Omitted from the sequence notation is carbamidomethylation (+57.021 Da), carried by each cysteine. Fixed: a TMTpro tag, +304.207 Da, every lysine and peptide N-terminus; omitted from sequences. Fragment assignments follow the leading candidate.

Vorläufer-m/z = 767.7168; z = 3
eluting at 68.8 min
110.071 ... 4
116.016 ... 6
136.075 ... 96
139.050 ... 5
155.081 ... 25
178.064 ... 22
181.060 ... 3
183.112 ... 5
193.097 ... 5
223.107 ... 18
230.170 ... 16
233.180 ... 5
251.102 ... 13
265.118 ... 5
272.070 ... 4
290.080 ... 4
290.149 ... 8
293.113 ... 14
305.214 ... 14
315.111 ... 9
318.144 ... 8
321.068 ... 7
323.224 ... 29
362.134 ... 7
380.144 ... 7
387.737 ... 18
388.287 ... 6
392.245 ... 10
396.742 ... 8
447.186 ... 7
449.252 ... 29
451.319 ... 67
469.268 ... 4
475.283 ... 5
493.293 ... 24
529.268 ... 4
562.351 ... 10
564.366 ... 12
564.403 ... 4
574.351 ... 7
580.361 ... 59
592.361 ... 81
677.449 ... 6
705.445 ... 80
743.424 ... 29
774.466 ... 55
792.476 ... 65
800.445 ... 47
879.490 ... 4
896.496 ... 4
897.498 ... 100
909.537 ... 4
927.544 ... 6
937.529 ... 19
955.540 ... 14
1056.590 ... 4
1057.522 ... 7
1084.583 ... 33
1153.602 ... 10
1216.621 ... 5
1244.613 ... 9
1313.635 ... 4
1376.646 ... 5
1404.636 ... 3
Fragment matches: 897.498 -> y5 | 136.075 -> Y immonium | 592.361 -> b3 | 705.445 -> b4 | 451.319 -> y1 | 792.476 -> b5 | 580.361 -> y2 | 774.466 -> b5-H2O | 800.445 -> y4 | 1084.583 -> b7 | 743.424 -> y3 | 449.252 -> y5(2+) | 155.081 -> internal PG | 493.293 -> b2 | 937.529 -> b6-H2O | 223.107 -> internal SY-CO | 955.540 -> b6 | 293.113 -> internal YE | 305.214 -> whole tag | 251.102 -> internal SY | 564.366 -> a3 | 392.245 -> b1 | 562.351 -> y2-H2O | 315.111 -> internal CPG | 1244.613 -> b8 | 318.144 -> internal PGY | 1057.522 -> y6 | 574.351 -> b3-H2O | 362.134 -> internal SYE-H2O | 447.186 -> internal PGYE | 380.144 -> internal SYE | 321.068 -> internal CC | 677.449 -> a4 | 927.544 -> a6 | 1376.646 -> a9 | 1216.621 -> a8 | 265.118 -> internal YE-CO | 475.283 -> b2-H2O | 290.080 -> internal EC | 1056.590 -> a7 | 529.268 -> y6(2+) | 272.070 -> internal EC-H2O | 879.490 -> y5-H2O | 1404.636 -> b9
Putative peptide: STVISYECCPGYEK
Assignment confidence: 99%
PTMs: only the fixed ones
Formula: C88[13C]14H159N19[15N]4O32S2
Calculated monoisotopic mass: 2300.1314 Da
Mass error: -1.2 ppm
Share of listed intensity explained: 86%
Cleavages seen: 13 of 13
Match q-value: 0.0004
Source protein: Transforming growth factor-beta-induced protein ig-h3 (TGFBI, Q15582)
Location: 77-90
Protein's organism: Homo sapiens
Precursor neutral mass: 2300.129 Da
Residues whose order the peaks leave open: none

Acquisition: Material from Homo sapiens was analysed. Digested with trypsin. Acquisition: HCD on Orbitrap Exploris 480.